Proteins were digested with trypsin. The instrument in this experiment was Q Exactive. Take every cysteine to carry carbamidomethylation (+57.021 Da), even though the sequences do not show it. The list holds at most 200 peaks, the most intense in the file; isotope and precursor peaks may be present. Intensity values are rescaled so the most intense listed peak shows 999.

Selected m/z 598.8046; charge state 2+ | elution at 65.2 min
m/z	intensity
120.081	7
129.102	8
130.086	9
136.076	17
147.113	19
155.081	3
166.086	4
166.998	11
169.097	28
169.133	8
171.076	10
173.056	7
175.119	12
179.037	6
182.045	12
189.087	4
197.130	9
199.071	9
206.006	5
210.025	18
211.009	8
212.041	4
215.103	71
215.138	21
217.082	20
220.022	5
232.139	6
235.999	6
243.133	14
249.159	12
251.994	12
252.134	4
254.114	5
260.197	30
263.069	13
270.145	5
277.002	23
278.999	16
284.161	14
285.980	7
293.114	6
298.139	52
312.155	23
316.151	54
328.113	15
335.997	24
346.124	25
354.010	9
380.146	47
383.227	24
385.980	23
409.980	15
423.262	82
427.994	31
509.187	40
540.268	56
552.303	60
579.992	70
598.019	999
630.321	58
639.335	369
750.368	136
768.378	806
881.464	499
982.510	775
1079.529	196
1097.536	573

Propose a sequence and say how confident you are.
1) VDTLESEYLK 99%

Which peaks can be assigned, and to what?
m/z 129.102: y1-H2O
m/z 130.086: y1-NH3
m/z 136.076: immonium Y
m/z 147.113: y1
m/z 189.087: internal DT-CO
m/z 197.130: internal TL-H2O
m/z 199.071: internal DT-H2O
m/z 215.103: b2
m/z 215.138: internal TL
m/z 217.082: internal DT
m/z 243.133: internal LE
m/z 260.197: y2
m/z 293.114: internal EY
m/z 298.139: b3-H2O
m/z 316.151: b3
m/z 328.113: internal ESE-H2O
m/z 346.124: internal ESE
m/z 380.146: internal SEY
m/z 423.262: y3
m/z 509.187: internal ESEY
m/z 540.268: b5-H2O
m/z 552.303: y4
m/z 639.335: y5
m/z 750.368: y6-H2O
m/z 768.378: y6
m/z 881.464: y7
m/z 982.510: y8
m/z 1079.529: y9-H2O
m/z 1097.536: y9

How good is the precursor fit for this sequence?
The theoretical m/z is 598.8059, which gives an error of -2.2 ppm.

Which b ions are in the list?
b2 and b3.

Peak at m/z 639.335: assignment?
Assignment for m/z 639.335: y5, i.e. the last 5 residues (SEYLK), charge 1+.

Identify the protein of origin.
Basement membrane-specific heparan sulfate proteoglycan core protein (HSPG2, P98160), residues 116 to 125.